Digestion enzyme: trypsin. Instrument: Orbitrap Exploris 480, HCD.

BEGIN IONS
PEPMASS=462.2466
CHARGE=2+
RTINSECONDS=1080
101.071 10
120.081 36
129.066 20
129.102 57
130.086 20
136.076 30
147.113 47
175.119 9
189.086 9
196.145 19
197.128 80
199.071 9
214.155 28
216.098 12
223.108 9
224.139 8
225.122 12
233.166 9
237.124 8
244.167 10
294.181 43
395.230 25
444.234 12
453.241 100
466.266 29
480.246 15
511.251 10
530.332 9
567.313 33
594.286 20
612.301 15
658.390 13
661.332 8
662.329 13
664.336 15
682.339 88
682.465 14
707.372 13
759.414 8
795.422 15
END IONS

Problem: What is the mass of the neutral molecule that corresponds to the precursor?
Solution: 922.479 Da, which is the difference m/z − 1.00728 multiplied by 2.

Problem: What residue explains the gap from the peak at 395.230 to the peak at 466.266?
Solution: The spacing comes out at 71.036. That corresponds to alanine (A), residue mass 71.037.

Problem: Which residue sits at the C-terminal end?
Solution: K = lysine.

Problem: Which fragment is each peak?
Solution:
- y1, 147.113
- y2, 294.181
- y3, 395.230
- y4, 466.266
- y5, 567.313
- y6, 682.339
- y7, 795.422
- y1-H2O, 129.102
- y1-NH3, 130.086
- y6-H2O, 664.336
- b2-H2O, 224.139
- b2-NH3, 225.122
- b5-H2O, 511.251
- b6-H2O, 612.301
- a1, 101.071
- a2, 214.155
- parent-H2O 2+, 453.241
- imm. F, 120.081

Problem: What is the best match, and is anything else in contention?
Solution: QIDTATFK (99%)

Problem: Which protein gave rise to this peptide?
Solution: Sua5/YciO/YrdC/YwlC family protein (Celly_2773, F0RB13, Cellulophaga lytica), residues 82 to 89.

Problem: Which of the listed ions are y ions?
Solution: y1, y2, y3, y4, y5, y6 and y7.